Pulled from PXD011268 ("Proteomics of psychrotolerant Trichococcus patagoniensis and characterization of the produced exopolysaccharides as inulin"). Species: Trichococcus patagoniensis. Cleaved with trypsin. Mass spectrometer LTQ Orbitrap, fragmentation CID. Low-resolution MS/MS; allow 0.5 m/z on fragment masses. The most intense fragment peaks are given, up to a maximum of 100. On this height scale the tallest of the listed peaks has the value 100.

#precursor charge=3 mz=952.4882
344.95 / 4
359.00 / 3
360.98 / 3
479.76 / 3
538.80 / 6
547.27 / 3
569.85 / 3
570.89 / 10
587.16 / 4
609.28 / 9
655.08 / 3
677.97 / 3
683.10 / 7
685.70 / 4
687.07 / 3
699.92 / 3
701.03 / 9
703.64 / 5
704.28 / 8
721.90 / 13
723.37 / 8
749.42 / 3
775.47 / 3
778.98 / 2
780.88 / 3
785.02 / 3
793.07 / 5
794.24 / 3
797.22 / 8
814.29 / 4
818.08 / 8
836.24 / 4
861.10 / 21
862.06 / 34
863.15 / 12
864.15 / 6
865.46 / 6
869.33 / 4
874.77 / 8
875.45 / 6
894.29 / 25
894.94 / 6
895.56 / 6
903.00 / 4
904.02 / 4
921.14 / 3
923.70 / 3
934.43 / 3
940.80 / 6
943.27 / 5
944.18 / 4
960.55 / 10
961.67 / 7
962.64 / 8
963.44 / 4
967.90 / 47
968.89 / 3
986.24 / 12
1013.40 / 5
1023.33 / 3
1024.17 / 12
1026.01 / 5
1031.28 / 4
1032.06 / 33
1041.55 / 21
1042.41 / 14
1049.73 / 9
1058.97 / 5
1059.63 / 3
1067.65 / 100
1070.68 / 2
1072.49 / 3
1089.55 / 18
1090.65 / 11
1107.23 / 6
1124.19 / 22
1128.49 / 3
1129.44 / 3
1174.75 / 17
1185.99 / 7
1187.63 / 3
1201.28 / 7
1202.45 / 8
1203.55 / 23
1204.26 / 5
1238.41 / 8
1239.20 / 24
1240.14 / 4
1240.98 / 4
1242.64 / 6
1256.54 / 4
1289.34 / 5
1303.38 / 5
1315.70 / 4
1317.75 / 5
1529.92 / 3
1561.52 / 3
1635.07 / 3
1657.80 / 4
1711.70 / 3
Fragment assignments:
1635.07 y14
818.08 y14++
967.90 y16++
1032.06 y17++
1067.65 y18++
1124.19 y19++
1174.75 y20++
1239.20 y21++
1303.38 y22++
609.28 b5
704.28 b6-H2O
1089.55 b9-H2O
1203.55 b10-H2O
1090.65 b9-H2O M+1
Candidate peptides: {"SYQETIAQWNNFALLESTLKEELK": 0.90}
Modifications: none | Theoretical neutral mass: 2854.4389 Da | Intensity explained: 38% | Cleavages seen: 8 of 23 | Taxon: Trichococcus patagoniensis | Neutral mass: 2854.443 Da | Stretches of unproven order: S1-Y2, W9-N10, N11-K24